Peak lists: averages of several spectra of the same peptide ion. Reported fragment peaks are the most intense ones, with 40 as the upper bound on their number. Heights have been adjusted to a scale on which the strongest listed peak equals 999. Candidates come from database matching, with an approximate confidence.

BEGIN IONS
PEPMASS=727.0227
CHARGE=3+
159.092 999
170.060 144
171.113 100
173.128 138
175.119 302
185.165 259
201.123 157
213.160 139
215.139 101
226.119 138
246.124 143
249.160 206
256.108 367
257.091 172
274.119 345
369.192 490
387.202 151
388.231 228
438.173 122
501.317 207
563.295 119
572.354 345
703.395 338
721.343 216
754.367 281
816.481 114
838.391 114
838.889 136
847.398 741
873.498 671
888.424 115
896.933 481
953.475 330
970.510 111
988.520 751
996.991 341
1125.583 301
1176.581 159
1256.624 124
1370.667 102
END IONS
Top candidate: WSLVGEHNMHN[Deamidated]GLMAIAAAR (prob. 99%)
Calculated monoisotopic mass: 2178.0463 Da
Intensity explained: 90%
Bond coverage: 16 of 19
Protein match: UDP-N-acetylmuramate--L-alanyl-gamma-D-glutamyl-meso-2,6-diaminoheptandioate ligase (mpl, P37773)
Taxon: Escherichia coli
Order not fixed by the main ion series: G5-E6
Labelled peaks: [(159.092, "imm W"), (171.113, "GL internal"), (173.128, "SL-28 internal"), (175.119, "y1"), (185.165, "LV-28 internal"), (201.123, "SL internal"), (213.160, "LV internal"), (246.124, "a2"), (256.108, "b2-18"), (274.119, "b2"), (369.192, "b3-18"), (387.202, "b3"), (388.231, "y4"), (438.173, "GEHN internal"), (501.317, "y5"), (563.295, "y11^2+"), (572.354, "y6"), (703.395, "y7"), (721.343, "prec-17^3+"), (754.367, "y14^2+"), (816.481, "y8"), (838.391, "y16-18^2+"), (838.889, "y16-17^2+"), (847.398, "y16^2+"), (873.498, "y9"), (888.424, "y17-17^2+"), (896.933, "y17^2+"), (953.475, "y18^2+"), (988.520, "y10"), (996.991, "y19^2+"), (1125.583, "y11"), (1256.624, "y12"), (1370.667, "y13")]

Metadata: The sample derives from Escherichia coli. Method used for fragmentation: HCD.